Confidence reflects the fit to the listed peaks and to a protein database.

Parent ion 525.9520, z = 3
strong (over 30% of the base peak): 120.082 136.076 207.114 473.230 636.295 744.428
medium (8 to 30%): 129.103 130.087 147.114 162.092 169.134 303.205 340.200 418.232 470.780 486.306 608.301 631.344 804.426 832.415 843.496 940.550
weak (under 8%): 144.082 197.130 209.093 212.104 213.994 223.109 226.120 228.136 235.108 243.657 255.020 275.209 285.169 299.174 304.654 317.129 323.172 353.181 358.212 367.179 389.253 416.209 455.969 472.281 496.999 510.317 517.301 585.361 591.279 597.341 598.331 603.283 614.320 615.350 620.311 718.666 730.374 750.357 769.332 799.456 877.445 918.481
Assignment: RQMGYPVLNVN(deam)GVK (99%)
Modified residues: deamidation on N11
Calculated monoisotopic mass: 1574.8239 Da
Precursor mass error: +6.5 ppm
From protein: Glutamyl aminopeptidase (ENPEP, Q07075)
Residues: 540-553
Observed mass: 1574.834 Da
Interpreted peaks: {"y1+": 147.114, "y3+": 303.205, "y4+": 418.232, "y5+": 517.301, "y6+": 631.344, "y7+": 744.428, "y8+": 843.496, "y9+": 940.550, "y9++": 470.780, "b2+": 285.169, "b3+": 416.209, "b4+": 473.230, "b5+": 636.295, "b6++": 367.179, "b7+": 832.415, "y1-H2O+": 129.103, "y1-NH3+": 130.087, "y6-NH3+": 614.320, "a5+": 608.301, "a7+": 804.426, "internal-PV-CO": 169.134, "internal-PV": 197.130, "internal-LN": 228.136, "internal-QMG": 317.129, "Imm-Y": 136.076}

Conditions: The sample is from Homo sapiens. The fragments were produced by HCD.